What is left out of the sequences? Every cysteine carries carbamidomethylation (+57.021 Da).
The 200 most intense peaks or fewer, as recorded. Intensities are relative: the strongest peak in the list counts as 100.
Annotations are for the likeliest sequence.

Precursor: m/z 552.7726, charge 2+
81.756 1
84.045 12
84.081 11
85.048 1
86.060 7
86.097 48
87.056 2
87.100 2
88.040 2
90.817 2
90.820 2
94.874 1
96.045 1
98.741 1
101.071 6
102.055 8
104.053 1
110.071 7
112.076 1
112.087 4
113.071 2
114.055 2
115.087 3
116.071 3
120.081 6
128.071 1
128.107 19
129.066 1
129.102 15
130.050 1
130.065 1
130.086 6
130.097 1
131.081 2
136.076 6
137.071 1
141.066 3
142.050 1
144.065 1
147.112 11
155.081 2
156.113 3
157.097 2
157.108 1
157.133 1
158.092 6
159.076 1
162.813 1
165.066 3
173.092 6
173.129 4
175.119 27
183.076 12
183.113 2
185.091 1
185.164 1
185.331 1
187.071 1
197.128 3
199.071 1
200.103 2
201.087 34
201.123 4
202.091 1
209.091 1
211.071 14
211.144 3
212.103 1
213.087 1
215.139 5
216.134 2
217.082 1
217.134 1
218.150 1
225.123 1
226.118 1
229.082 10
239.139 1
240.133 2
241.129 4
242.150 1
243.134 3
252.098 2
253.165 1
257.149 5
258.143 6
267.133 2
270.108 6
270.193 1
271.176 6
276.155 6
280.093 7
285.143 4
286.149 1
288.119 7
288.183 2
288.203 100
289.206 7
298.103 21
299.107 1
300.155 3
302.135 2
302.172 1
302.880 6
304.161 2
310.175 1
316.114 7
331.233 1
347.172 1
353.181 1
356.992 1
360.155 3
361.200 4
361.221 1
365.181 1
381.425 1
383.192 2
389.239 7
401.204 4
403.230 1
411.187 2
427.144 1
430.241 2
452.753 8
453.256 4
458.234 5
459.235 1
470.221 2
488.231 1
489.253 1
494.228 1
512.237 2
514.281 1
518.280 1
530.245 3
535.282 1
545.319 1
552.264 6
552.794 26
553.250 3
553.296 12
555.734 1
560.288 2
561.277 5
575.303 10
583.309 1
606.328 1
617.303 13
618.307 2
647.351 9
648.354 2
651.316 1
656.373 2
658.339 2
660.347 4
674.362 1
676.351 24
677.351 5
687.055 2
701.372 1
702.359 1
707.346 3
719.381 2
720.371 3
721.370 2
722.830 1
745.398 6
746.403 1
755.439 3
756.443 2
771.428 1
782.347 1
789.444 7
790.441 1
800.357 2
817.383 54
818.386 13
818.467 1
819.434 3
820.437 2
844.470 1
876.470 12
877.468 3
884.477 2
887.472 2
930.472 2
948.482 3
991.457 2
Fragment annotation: Imm-E-18 = 84.045, Imm-K-17 = 84.081, Imm-E-18+i = 85.048, Imm-L/I = 86.097, Imm-L/I+i = 87.100, Imm-D = 88.040, Imm-E = 102.055, a1 = 114.055, y1-18 = 129.102, y1-17 = 130.086, b1 = 142.050, y1 = 147.112, a2 = 201.087, a2+i = 202.091, b2-18 = 211.071, b2 = 229.082, y2-18 = 258.143, y2 = 276.155, a3 = 288.119, b3-18 = 298.103, b3-18+i = 299.107, int(GEL) = 300.155, int(SIT) = 302.172, b3 = 316.114, y3 = 389.239, int(ITGE) = 401.204, b4-18 = 411.187, b5-18 = 512.237, y4 = 518.280, b5 = 530.245, y5 = 575.303, y6-18 = 658.339, y6 = 676.351, y6+i = 677.351, y7-18 = 771.428, y8 = 876.470, y8+i = 877.468
First choice: (+26.02)-DSSITGELEK
Conf.: 85%
Competing matches: something else, 15%
Modified residues: an acetaldehyde adduct on the N-terminus | Monoisotopic mass: 1103.5346 Da | Precursor mass error: -3.6 ppm | Intensity explained: 33% | Bond coverage: 9 of 9 | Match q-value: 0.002 | Organism: Mus musculus | Observed mass: 1103.531 Da | Order not shown by the fragments: none

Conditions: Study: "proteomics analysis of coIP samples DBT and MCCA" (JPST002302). The sample under study is from Mus musculus. The sample: treatment: IgG control pull-down. Peptides were produced with trypsin as the protease. Instrument and fragmentation method: Q Exactive, HCD.